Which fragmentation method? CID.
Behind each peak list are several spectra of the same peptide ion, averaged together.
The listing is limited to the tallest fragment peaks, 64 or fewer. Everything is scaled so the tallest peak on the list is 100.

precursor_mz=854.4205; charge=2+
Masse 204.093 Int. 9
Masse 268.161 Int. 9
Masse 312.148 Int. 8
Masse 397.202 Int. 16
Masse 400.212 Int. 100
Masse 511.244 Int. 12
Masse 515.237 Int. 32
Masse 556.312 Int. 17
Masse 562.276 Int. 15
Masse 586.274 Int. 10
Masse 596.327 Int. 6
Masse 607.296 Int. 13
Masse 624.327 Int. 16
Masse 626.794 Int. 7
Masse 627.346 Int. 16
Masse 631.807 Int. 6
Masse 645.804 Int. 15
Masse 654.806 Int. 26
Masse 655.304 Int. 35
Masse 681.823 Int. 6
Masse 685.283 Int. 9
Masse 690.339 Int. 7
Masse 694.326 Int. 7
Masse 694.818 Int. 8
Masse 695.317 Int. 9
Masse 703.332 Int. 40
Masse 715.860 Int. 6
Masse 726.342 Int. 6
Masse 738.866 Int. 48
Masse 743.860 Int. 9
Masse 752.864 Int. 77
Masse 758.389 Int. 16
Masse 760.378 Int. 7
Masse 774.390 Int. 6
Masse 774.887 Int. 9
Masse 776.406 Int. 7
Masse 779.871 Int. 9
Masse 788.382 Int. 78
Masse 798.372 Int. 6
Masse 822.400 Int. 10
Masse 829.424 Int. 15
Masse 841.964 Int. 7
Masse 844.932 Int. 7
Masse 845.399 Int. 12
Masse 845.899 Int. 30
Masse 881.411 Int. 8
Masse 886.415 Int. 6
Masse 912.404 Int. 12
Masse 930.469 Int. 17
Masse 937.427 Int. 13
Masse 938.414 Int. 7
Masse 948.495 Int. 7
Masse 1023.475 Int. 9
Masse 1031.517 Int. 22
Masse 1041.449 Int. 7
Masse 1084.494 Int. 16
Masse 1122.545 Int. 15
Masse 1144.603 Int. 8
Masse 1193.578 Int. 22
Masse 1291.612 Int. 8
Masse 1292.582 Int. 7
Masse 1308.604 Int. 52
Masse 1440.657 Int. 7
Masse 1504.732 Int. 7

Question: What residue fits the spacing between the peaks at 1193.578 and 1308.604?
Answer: For a gap of 115.026, the match is aspartate (D), with residue mass 115.027.

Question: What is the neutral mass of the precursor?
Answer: 1706.826 Da; that is (m/z − 1.00728) times 2.

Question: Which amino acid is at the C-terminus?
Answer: Asparagine [N].

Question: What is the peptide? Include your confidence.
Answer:
1) GPIENLFDHVADPVAN (0.99)

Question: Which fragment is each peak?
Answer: y2 = 204.09, b3 = 268.16, internal-DPV = 312.15, b4 = 397.20, y4 = 400.21, b5 = 511.24, y5 = 515.24, y6 = 586.27, a6 = 596.33, b6-NH3 = 607.30, b6 = 624.33, b12-H2O(2+) = 645.80, b12(2+) = 654.81, b12(2+) isotope = 655.30, b13-H2O(2+) = 694.33, b13-NH3(2+) = 694.82, b13-NH3(2+) isotope = 695.32, b13(2+) = 703.33, b14-H2O(2+) = 743.86, b14(2+) = 752.86, b15-NH3(2+) = 779.87, b15(2+) = 788.38, y8 = 822.40, precursor-H2O(2+) = 845.40, precursor-NH3(2+) = 845.90, b8 = 886.42, y9 = 937.43, b9 = 1023.48, y10 = 1084.49, b10 = 1122.55, b11 = 1193.58, b12 = 1308.60, y13 = 1440.66, b14 = 1504.73

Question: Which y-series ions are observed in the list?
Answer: y2, y4, y5, y6, y8, y9, y10 and y13.